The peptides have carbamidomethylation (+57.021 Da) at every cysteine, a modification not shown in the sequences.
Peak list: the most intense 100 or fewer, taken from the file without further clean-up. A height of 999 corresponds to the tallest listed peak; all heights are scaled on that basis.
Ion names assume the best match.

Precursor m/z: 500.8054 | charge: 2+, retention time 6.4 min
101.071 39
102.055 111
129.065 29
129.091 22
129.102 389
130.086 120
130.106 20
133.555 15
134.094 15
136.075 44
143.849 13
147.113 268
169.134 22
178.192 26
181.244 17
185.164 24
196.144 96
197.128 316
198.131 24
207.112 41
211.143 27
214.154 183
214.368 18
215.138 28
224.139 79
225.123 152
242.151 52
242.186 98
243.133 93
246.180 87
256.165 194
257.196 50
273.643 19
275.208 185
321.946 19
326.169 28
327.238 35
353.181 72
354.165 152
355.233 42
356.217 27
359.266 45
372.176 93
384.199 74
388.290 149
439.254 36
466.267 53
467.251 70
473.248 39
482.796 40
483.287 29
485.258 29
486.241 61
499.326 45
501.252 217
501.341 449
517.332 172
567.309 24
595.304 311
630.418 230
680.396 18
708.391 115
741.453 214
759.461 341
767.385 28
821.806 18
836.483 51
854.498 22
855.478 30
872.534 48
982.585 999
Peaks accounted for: y1 +K at 147.113, y2 +K at 275.208, y3 +I at 388.290, y4 +E at 517.332, y5 +L at 630.418, y6 +E at 759.461, b2 +QL at 242.151, b7 at 854.498, y1-18 at 129.102, y1-17 at 130.086, y2-18 at 257.196, y4-18 at 499.326, y6-18 at 741.453, b2-18 at 224.139, b2-17 at 225.123, b3-18 at 353.181, b3-17 at 354.165, b4-18 at 466.267, b4-17 at 467.251, b5-18 at 595.304, b6-18 at 708.391, b7-18 at 836.483, a1 at 101.071, a2 at 214.154, int LE-28 at 215.138, int IK at 242.186, int LE at 243.133, int LEL at 356.217, int ELE at 372.176, int LELE at 485.258, imm. E at 102.055, y1-18 13C at 130.106
Match: QLELEIKK (confidence 99%)
PTMs: none | Chemical formula: C45H81N11O14 | Theoretical neutral mass: 999.5964 Da | Precursor mass error: -0.2 ppm | Share of listed intensity explained: 55% | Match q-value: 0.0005 | Stretches of unproven order: Q1-L2

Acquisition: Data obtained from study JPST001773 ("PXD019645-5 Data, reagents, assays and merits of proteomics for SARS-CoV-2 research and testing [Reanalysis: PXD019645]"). Protease for the digest: trypsin. These spectra were measured on Orbitrap Fusion Lumos.